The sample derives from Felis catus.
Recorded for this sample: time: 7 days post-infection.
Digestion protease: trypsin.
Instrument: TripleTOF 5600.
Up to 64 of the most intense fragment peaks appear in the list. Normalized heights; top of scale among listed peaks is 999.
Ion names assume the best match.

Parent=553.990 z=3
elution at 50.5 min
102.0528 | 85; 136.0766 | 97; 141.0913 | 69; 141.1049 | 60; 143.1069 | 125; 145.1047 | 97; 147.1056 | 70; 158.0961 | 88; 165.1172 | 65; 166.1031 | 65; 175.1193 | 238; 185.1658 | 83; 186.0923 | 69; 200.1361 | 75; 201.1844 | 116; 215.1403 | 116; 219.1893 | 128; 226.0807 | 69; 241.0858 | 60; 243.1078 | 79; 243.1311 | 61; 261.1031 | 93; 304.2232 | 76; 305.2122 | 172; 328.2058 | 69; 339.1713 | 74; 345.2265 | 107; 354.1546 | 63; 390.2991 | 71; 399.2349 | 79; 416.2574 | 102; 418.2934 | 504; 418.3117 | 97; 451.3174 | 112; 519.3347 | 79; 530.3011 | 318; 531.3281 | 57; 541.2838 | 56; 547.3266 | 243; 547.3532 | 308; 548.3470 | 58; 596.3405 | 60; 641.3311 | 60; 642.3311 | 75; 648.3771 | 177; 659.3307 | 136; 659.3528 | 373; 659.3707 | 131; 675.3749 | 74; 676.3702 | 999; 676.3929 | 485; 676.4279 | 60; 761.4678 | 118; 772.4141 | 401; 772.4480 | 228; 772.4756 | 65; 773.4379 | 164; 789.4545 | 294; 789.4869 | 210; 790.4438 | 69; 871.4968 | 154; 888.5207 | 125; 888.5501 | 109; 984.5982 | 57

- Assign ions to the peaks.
  175.1193 (y1) | 243.1078 (internal NAG) | 305.2122 (whole tag) | 345.2265 (y3) | 390.2991 (a1) | 399.2349 (y4-17) | 416.2574 (y4) | 418.2934 (b1) | 519.3347 (a2) | 530.3011 (y5) | 641.3311 (y6-18) | 642.3311 (y6-17) | 648.3771 (a3) | 659.3528 (y6) | 676.3929 (b3) | 761.4678 (a4) | 789.4545 (b4) | 871.4968 (y8) | 888.5207 (b5) | 984.5982 (y9)

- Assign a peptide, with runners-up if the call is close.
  {"(itraq8)-LEELVLENAGLR": 0.99}

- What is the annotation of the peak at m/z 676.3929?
  m/z 676.3929 is assigned as b3, that is, the first 3 residues (LEE), charge 1+.

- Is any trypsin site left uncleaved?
  No.

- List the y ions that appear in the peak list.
  y1, y3, y4, y5, y6, y8 and y9.